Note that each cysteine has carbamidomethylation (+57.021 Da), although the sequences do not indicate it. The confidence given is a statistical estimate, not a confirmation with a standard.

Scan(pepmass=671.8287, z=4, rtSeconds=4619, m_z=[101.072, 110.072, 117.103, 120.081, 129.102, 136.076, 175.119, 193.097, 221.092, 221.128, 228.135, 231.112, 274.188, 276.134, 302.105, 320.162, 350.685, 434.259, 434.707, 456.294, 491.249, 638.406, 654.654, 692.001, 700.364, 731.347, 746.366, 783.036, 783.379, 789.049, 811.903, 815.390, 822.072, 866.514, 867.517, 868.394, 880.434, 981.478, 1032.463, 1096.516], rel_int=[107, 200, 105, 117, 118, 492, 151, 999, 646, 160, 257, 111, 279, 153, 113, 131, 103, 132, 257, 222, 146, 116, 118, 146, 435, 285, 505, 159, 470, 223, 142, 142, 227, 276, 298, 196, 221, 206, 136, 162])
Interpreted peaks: immonium Q (101.072) | immonium H (110.072) | immonium F (120.081) | immonium Y (136.076) | y(1) (175.119) | a(2) (193.097) | b(2) (221.092) | int(VQ) (228.135) | int(QF) (276.134) | b(3) (320.162) | y(7)++ (434.707) | y(4) (456.294) | y(8)++ (491.249) | y(17)+++ (654.654) | y(6) (731.347) | y(19)+++ (746.366) | y(13)++ (783.379) | y(20)+++ (789.049) | y(14)++ (811.903) | y(21)+++ (822.072) | y(7) (868.394) | y(15)++ (880.434) | y(8) (981.478)
Suggested sequence: GYVQFQTTHGDLNIELHCDIAPR, very high, 99%
Chemical formula: C117H178N34O37S; Mass error: +1.6 ppm; Bond coverage: 12 of 22; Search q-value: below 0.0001; Residues the ladder does not order: G1-Y2, F5-Q6, D11-E15, C18-D19, I20-P22

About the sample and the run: Organism of origin: Arabidopsis thaliana. Recorded for this sample: strain: Columbia-0; genotype: wild type. Protease for the digest: trypsin. The measurements used Q Exactive HF as the mass spectrometer and HCD for fragmentation.